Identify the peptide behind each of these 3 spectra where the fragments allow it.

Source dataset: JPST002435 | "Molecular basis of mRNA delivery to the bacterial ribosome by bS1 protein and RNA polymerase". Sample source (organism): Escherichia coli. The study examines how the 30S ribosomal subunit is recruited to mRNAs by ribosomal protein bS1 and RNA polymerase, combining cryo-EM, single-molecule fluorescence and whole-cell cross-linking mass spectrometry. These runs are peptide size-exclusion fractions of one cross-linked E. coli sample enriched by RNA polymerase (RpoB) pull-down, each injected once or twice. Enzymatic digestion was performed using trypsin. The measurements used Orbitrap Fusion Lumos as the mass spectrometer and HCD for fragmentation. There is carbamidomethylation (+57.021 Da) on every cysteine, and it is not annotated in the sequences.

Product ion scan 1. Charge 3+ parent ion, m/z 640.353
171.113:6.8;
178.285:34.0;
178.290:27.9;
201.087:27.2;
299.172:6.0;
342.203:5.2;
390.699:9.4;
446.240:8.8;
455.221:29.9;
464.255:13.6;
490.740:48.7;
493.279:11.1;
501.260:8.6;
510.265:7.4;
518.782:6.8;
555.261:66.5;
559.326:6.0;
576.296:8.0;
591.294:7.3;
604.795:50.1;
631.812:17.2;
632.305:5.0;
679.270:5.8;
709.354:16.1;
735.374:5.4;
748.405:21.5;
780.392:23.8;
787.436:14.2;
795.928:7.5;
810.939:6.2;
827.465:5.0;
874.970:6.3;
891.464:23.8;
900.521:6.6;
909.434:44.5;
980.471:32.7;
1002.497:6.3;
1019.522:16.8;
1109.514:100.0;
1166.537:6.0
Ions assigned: y_4+ = 464.255; y_7+ +GNI = 748.405; y_8+ +E[Methyl] = 891.464; y_9+ +Q = 1019.522; y_9++ = 510.265; y_14++ = 810.939; y_15++ +Q = 874.970; b_2+ +GL = 171.113; b_3+ +Q = 299.172; b_4+ +F = 446.240; b_5+ +L = 559.326; b_7+ +DL = 787.436; b_8+ +I = 900.521; y_8-CH4SO+ = 827.465; y_9-NH3+ = 1002.497; y_9-H2O++ = 501.260; internal LDL = 342.203
Likeliest peptide: GLQFLDLIQE[Methyl]GNIGLM[Oxidation]K
P(correct): 90%
Theoretical neutral mass: 1918.0234 Da; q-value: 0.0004; Species: Escherichia coli

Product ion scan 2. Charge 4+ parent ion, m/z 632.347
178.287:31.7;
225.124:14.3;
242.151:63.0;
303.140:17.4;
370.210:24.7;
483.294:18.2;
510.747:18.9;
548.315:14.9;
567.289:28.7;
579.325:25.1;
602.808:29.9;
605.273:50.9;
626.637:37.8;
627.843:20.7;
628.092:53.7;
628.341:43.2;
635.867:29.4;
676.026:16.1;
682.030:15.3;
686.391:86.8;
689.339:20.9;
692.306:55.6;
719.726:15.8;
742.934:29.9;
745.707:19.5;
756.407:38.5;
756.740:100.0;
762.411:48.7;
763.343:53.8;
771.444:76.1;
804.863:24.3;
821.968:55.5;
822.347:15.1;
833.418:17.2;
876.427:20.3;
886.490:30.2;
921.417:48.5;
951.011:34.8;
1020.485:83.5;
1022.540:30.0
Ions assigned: y_9++ = 579.325; y_10++ +I = 635.867; y_11++ +T = 686.391; y_12++ +L = 742.934; y_13++ +G = 771.444; y_14++ +T = 821.968; y_14+++ = 548.315; y_15++ +E = 886.490; y_16++ +E = 951.011; y_17++ +E[Methyl] = 1022.540; y_17+++ = 682.030; y_18+++ +I = 719.726; y_19+++ +Q = 762.411; b_2+ +LQ = 242.151; b_3+ +Q = 370.210; b_4+ +I = 483.294; b_2-NH3+ = 225.124; prec-H2O++++ = 627.843; prec-NH3++++ = 628.092; prec-NH3++++ isotope = 628.341
Likeliest peptide: LQQIE[Methyl]EETGLTIEQVKDINRR
P(correct): 80%
Also possible: LQQIEE[Methyl]ETGLTIEQVKDINRR, 10%
Species: Escherichia coli

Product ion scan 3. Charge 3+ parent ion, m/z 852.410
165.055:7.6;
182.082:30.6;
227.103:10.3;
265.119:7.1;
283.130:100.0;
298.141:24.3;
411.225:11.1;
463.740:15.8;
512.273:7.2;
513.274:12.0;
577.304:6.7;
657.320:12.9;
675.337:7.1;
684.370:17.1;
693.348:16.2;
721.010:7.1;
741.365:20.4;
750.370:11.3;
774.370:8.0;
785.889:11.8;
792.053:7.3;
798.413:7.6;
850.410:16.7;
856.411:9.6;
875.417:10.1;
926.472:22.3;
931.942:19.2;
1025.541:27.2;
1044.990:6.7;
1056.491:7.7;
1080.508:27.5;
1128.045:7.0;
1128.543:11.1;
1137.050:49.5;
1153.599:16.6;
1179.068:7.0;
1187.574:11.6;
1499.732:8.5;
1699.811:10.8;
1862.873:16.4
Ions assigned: y_1+ +Y = 182.082; y_2+ +T = 283.130; y_6+ = 693.348; y_7+ +Y = 856.411; y_9+ +AE = 1056.491; b_6+ = 684.370; b_7+ +N = 798.413; b_8+ +Q = 926.472; b_8++ = 463.740; b_9+ +V = 1025.541; b_9++ = 513.274; b_10+ +Q = 1153.599; b_10++ = 577.304; b_11++ +C = 657.320; b_13+ +SV = 1499.732; b_13++ = 750.370; b_14++ +A = 785.889; b_15+ +E = 1699.811; b_15++ = 850.410; b_16+ +Y = 1862.873; b_16++ = 931.942; b_18++ +PE = 1044.990; b_19++ +A = 1080.508; b_20++ +I = 1137.050; b_21++ +T = 1187.574; y_2-H2O+ = 265.119; y_6-H2O+ = 675.337; b_13-H2O++ = 741.365; b_20-H2O++ = 1128.045; b_20-NH3++ = 1128.543; b_21-NH3++ = 1179.068; internal PE = 227.103; internal PEA = 298.141; internal PEAI = 411.225; internal PEAIT = 512.273
Likeliest peptide: RIEDGINQVQCSVAEYPEAITY
P(correct): 99%
Theoretical neutral mass: 2554.2010 Da; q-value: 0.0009; Species: Escherichia coli